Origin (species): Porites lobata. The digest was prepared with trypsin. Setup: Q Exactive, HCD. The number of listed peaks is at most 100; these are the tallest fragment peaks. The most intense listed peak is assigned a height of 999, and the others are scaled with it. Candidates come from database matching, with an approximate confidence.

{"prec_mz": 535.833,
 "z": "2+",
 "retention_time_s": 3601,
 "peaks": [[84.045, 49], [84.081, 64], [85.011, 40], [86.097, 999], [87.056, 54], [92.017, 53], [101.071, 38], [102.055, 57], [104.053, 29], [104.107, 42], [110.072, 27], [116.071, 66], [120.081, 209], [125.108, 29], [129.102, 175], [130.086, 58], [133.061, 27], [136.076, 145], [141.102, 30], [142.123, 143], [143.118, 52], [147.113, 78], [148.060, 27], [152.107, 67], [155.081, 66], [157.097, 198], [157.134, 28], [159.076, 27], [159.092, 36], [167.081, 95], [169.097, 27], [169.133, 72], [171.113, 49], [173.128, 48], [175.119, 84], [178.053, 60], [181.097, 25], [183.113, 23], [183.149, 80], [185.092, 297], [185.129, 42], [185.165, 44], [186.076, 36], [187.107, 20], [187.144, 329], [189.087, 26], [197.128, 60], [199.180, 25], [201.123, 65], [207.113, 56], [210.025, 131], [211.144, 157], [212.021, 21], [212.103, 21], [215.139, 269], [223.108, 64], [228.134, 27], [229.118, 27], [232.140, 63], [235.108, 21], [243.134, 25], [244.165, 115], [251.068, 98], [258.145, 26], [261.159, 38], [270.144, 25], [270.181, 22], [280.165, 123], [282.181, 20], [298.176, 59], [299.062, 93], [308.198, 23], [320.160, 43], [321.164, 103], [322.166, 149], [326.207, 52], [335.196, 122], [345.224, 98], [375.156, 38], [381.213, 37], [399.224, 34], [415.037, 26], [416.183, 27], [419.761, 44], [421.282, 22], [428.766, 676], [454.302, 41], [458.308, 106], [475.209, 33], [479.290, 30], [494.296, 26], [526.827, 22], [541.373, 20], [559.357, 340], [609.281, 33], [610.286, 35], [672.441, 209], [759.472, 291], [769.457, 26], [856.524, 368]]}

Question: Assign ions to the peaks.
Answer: 175.119 is y1 | 232.140 is y2 | 345.224 is y3 | 458.308 is y4 | 559.357 is y5 | 672.441 is y6 | 759.472 is y7 | 856.524 is y8 | 428.766 is y8^2 | 479.290 is y9^2 | 215.139 is b2 | 399.224 is b4 | 419.761 is y8-18^2 | 197.128 is b2-18 | 381.213 is b4-18 | 494.296 is b5-18 | 187.144 is a2 | 526.827 is parent-18^2 | 143.118 is internal-LG-28 | 157.097 is internal-PS-28 | 167.081 is internal-PS-18 | 171.113 is internal-LG | 173.128 is internal-SI-28 | 183.113 is internal-SI-18 | 185.092 is internal-PS | 201.123 is internal-SI | 280.165 is internal-PSI-18 | 298.176 is internal-PSI | 86.097 is Imm-L/I

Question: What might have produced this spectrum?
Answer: LTPSITILGR [99%]

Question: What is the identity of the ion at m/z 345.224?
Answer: The identity of the m/z 345.224 peak is y3: the last 3 residues (LGR), charge 1+.